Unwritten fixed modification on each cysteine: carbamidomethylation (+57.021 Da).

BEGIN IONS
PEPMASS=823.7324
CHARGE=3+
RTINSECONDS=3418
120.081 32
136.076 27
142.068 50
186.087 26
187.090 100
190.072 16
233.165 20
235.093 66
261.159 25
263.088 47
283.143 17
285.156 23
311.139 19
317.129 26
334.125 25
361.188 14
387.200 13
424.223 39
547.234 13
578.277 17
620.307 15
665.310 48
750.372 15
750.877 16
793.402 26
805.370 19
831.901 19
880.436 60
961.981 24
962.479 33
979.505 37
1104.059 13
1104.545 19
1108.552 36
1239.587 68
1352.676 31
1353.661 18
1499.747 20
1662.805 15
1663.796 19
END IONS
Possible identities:
  MMANVFIYFIMEVSKSSSQEK (99%)
Chemical formula: C110H173N25O33S3; Organism: Homo sapiens; Neutral mass: 2468.175 Da; Order taken from the database: N4-V5, F6-I7, S17-K21
Ions assigned:
578.277 y5
665.310 y6
793.402 y7
880.436 y8
979.505 y9
1108.552 y10
1239.587 y11
1352.676 y12
1499.747 y13
750.372 y13^2+
1662.805 y14
831.901 y14^2+
961.981 y16^2+
1104.059 y19^2+
263.088 b2
334.125 b3
547.234 b5
962.479 y9-NH3
235.093 a2
186.087 AN internal
233.165 FI-CO internal
261.159 FI internal
283.143 YF-CO internal
285.156 ANV internal
311.139 YF internal
317.129 MAN internal
361.188 NVF internal
424.223 FIY internal
120.081 F immonium
136.076 Y immonium
750.877 y13^2+ 13C
1663.796 y14 13C

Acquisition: The sample derives from Homo sapiens. Peptides were fragmented with HCD.